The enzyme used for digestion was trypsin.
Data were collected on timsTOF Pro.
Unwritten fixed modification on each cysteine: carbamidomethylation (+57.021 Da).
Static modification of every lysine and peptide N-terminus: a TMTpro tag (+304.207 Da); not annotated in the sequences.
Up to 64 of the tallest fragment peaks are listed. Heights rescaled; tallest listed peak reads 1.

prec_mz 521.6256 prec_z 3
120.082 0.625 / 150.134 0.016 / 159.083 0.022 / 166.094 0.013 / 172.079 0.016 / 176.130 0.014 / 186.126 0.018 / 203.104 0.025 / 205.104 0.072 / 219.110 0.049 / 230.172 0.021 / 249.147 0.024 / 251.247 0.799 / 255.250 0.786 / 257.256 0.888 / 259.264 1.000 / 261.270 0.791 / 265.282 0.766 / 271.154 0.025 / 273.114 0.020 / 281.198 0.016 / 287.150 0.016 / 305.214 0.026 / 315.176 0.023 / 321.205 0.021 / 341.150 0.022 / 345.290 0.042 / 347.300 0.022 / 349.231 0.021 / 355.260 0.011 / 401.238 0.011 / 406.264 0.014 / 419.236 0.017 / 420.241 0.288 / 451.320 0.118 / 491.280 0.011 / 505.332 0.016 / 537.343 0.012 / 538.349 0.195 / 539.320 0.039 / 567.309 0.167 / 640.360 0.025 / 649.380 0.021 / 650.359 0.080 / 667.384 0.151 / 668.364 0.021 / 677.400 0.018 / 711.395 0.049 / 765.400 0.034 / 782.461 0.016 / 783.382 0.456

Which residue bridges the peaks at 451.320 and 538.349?
The spacing of 87.029 matches serine (S), whose residue mass is 87.032.

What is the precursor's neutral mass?
It comes to 1561.855 Da, via (m/z − 1.00728) × 3.

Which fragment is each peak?
imm(F) at 120.082 | whole tag at 305.214 | b1 at 420.241 | y1 at 451.320 | y2 at 538.349 | a2 at 539.320 | b2 at 567.309 | a3 at 640.360 | y3-H2O at 649.380 | b3 at 668.364 | b4 at 783.382

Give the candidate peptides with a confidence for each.
DFTDIESK
Confidence: almost certain

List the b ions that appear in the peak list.
b1, b2, b3 and b4.

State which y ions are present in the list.
y1 and y2.

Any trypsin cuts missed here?
There are none.

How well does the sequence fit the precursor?
m/z calculated: 521.6234. Resulting error: +4.1 ppm.